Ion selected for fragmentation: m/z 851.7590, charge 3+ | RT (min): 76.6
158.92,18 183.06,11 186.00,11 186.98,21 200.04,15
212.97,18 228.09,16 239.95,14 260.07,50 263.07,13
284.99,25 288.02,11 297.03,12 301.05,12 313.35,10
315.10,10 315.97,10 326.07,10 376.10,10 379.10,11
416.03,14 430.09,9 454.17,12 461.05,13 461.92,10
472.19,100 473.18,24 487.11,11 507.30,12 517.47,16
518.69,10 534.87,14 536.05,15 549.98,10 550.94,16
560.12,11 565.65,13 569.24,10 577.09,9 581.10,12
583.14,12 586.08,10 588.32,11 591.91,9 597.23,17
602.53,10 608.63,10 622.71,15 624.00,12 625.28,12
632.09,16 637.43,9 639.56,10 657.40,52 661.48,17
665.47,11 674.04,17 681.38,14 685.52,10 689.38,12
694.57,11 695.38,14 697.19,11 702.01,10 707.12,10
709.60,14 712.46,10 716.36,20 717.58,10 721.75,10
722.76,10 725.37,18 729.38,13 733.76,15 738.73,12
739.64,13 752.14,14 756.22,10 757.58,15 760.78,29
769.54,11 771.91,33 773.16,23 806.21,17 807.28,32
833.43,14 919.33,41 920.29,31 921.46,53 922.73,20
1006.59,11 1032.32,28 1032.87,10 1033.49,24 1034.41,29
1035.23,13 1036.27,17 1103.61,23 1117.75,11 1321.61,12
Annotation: 260.07 [y2], 472.19 [y4], 657.40 [y6], 919.33 [y8], 1032.32 [y9], 1103.61 [y10], 681.38 [y12++], 228.09 [b2], 807.28 [b8], 921.46 [b9], 1034.41 [b10], 1321.61 [b13], 661.48 [b13++], 454.17 [y4-H2O], 200.04 [a2], 473.18 [y4 isotope], 920.29 [y8 isotope], 1035.23 [b10 isotope]
Interpretation: LNIGHSNANITGEQ[Deamidated]ALFDGQPDLK
Match confidence: fair
Not ruled out: LNIGHSNANITGEQALFDGQPDLK at M+1 (speculative)
Observed mass: 2552.255 Da

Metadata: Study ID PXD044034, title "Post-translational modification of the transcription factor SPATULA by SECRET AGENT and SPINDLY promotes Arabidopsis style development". The analysed material came from Arabidopsis thaliana. Conditions of this sample: material: inflorescence. Digested with trypsin. Which instrument and fragmentation? Orbitrap Fusion and HCD. Expect fragment mass errors of up to 0.5 m/z.